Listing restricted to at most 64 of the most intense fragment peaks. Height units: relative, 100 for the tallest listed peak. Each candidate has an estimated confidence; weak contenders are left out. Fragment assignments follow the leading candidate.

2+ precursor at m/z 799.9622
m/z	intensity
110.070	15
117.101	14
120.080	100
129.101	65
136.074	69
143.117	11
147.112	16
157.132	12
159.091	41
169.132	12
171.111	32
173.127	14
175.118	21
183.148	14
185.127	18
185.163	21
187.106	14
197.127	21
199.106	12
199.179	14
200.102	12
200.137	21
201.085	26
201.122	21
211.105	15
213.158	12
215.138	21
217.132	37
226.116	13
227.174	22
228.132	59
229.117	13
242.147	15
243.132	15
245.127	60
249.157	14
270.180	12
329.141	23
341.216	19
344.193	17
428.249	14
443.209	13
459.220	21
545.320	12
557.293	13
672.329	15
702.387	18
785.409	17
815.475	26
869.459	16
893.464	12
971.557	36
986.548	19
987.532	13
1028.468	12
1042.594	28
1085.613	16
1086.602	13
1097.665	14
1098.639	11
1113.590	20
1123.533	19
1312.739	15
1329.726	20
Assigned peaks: y_5 545.320, y_10 986.548, y_11 +V 1085.613, y_13 +PF 1329.726, b_2 +IG 171.111, b_3 +V 270.180, b_8 785.409, a_2 143.117, immonium F 120.080
Matches:
#1 IGVPFVDGGVIKAEVV: 70%
#2 none of these: 30%

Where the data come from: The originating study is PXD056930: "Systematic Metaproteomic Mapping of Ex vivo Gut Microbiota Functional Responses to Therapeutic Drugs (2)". Recorded for this sample: organism: human gut metagenome; material: feces (ex vivo cultured gut microbiota). Proteolytic enzyme: trypsin. Fragmentation: HCD; instrument: Orbitrap Exploris 480.